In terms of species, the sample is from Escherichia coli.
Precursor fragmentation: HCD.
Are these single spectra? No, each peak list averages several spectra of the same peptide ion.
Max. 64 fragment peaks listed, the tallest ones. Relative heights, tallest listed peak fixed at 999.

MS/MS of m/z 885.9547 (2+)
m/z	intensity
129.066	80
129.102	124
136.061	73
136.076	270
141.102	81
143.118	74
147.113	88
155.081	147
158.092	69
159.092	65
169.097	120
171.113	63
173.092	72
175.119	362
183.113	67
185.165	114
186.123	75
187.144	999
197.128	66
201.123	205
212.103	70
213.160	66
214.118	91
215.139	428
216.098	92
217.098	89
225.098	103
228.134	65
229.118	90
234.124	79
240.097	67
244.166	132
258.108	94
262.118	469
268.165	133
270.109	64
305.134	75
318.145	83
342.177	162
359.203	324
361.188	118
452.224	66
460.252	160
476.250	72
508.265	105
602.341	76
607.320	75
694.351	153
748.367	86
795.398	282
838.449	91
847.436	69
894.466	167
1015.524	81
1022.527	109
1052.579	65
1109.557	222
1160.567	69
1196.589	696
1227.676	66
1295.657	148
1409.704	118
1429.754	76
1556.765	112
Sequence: TIFNVSSQVTSFTPSR
Match probability: 0.99
Chemical formula: C78H123N21O26; Calculated mass: 1769.8948 Da; Cleavages seen: 13 of 15
Marked peaks: 158.092 y1-NH3, 175.119 y1, 183.113 VT-H2O internal, 186.123 NV-CO internal, 187.144 a2, 197.128 b2-H2O, 201.123 VT internal, 214.118 NV internal, 215.139 b2, 216.098 SQ internal, 228.134 QV internal, 234.124 FN-CO internal, 262.118 FN internal, 342.177 y3-NH3, 359.203 y3, 361.188 FNV internal, 460.252 y4, 476.250 b4, 607.320 y5, 694.351 y6, 795.398 y7, 894.466 y8, 1022.527 y9, 1109.557 y10, 1196.589 y11, 1295.657 y12, 1409.704 y13, 1556.765 y14